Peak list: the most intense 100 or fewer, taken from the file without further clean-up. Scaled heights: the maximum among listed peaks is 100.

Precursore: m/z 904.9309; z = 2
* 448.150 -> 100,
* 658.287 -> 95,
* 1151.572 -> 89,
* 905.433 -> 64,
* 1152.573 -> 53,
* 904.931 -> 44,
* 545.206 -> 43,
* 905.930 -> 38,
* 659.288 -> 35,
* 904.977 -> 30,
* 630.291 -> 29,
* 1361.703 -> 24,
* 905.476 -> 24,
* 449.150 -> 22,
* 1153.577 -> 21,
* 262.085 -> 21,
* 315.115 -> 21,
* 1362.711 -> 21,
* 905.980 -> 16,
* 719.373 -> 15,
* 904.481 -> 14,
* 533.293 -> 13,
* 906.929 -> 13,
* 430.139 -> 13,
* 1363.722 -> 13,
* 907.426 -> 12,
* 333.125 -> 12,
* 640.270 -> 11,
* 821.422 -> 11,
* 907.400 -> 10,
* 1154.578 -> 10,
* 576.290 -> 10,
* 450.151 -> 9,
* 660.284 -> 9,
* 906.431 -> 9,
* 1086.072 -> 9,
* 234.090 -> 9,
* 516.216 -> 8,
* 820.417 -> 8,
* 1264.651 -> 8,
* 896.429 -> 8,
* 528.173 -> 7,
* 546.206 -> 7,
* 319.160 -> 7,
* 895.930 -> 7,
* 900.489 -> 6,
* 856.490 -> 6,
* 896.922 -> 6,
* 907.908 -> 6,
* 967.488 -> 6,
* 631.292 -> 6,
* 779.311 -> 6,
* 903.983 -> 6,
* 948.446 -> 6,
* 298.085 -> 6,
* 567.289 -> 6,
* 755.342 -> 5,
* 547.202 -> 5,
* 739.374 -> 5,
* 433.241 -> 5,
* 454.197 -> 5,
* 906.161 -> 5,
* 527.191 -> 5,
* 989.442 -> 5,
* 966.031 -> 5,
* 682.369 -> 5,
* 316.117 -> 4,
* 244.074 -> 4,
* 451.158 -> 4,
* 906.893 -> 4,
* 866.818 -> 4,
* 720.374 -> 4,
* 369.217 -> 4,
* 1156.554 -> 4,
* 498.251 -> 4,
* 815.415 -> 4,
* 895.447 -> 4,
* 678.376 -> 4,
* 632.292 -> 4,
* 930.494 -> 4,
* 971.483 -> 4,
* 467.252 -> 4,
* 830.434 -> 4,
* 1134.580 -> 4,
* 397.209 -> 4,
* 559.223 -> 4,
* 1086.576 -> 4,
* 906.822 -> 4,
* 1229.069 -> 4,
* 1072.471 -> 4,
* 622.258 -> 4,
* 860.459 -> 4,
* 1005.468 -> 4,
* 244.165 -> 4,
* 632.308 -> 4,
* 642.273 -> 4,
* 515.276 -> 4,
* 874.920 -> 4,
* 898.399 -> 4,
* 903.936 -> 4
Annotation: -
Peptide: no reliable match

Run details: In terms of species, the sample is from Adineta vaga. The peptides result from digestion with trypsin. Run on timsTOF Pro.